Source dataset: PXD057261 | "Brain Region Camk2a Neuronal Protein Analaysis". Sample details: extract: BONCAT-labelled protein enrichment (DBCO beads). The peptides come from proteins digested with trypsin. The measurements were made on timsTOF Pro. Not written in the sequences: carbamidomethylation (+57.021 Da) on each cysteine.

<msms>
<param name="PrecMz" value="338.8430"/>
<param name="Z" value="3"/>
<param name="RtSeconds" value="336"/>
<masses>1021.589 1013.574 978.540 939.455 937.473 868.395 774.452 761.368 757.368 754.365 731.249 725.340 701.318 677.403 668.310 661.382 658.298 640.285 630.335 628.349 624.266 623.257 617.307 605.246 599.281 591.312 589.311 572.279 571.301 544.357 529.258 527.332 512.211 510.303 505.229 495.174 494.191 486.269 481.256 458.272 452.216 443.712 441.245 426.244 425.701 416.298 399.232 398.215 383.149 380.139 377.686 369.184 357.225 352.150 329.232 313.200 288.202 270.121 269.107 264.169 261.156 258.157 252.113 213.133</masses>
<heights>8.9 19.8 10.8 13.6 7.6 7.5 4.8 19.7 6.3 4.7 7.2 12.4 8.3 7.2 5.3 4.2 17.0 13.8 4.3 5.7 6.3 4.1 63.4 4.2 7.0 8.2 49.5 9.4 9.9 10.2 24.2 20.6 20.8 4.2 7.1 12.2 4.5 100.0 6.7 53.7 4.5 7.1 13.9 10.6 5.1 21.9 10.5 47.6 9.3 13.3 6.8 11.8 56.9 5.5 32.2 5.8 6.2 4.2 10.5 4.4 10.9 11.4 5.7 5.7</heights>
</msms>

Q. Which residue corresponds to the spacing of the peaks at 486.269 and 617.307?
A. The distance between the peaks is 131.038, which fits the residue mass of methionine (M), 131.040.

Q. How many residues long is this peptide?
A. Peptide length = 8 residues.

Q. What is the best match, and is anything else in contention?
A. RTVEMHNK
Probability correct: 99%

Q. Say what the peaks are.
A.
y2 +NK: 261.156
y3 +H: 398.215
y4 +M: 529.258
y5 +E: 658.298
y6 +V: 757.368
b2 +RT: 258.157
b3 +V: 357.225
b4 +E: 486.269
b5 +M: 617.307
b6 +H: 754.365
b6 2+: 377.686
y5-H2O: 640.285
b7-H2O 2+: 425.701
a3: 329.232
a4: 458.272
a5: 589.311
int MH: 269.107
int MHN: 383.149

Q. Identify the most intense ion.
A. The m/z 486.269 peak is b4, meaning the first 4 residues (RTVE), charge 1+.

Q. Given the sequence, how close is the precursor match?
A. Referenced to the computed m/z of 338.8432, the error is -0.5 ppm.

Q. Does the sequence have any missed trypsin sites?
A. Cleavage did not occur after R1; the total is 1.

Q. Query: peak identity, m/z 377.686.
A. m/z 377.686: b6 2+, the first 6 residues (RTVEMH), charge 2+.